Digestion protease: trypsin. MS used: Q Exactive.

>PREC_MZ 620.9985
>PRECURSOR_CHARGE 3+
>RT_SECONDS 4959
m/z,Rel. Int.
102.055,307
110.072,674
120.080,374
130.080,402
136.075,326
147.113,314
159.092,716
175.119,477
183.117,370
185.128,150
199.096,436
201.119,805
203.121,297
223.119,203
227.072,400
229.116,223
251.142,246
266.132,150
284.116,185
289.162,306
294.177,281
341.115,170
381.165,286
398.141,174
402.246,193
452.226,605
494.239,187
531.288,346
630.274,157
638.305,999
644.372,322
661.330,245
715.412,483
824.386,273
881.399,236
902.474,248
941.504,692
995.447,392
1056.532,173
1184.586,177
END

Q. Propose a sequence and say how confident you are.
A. EVVVIHQDPEALENIR (99%)

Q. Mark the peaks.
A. 175.12: y1, 402.25: y3, 531.29: y4, 644.37: y5, 715.41: y6, 941.50: y8, 1056.53: y9, 1184.59: y10, 661.33: y11++, 229.12: b2, 902.47: b8-H2O, 102.06: a1, 185.13: AL internal, 494.24: IHQD internal, 110.07: imm. H

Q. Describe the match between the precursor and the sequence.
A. theoretical_mz=620.9987; error=-0.2 ppm.

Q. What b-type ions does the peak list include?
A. b2.

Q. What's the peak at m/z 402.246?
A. The identity of the m/z 402.246 peak is y3: the last 3 residues (NIR), charge 1+.